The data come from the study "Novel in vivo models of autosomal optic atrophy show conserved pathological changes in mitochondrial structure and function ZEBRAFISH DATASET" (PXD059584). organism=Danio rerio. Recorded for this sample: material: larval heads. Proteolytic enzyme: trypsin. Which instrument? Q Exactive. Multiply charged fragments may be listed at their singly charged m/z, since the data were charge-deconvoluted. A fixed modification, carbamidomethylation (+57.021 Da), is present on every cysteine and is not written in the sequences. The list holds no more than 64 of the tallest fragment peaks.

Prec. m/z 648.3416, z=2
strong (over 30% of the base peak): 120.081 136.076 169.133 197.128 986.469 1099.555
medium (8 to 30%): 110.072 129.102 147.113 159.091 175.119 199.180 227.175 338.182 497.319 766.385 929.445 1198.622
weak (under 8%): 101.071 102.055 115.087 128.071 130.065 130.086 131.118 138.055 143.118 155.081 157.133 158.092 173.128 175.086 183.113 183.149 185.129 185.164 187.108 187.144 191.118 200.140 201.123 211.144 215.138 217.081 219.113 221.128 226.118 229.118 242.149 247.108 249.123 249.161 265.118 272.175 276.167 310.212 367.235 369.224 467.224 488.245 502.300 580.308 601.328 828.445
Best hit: PVLGYWIEYR
Posterior probability: 0.99
Other candidates: none
Calculated monoisotopic mass: 1294.6710 Da | Error: -1.8 ppm | Bonds covered: 9 of 9 | Taxon: Danio rerio | Measured neutral mass: 1294.669 Da | Order taken from the database: none
Labelled peaks: 175.12: y1+ | 338.18: y2+ | 467.22: y3+ | 580.31: y4+ | 766.39: y5+ | 929.45: y6+ | 986.47: y7+ | 1099.56: y8+ | 1198.62: y9+ | 197.13: b2+ | 310.21: b3+ | 367.24: b4+ | 158.09: y1-NH3+ | 169.13: a2+ | 102.06: immonium E | 136.08: immonium Y | 159.09: immonium W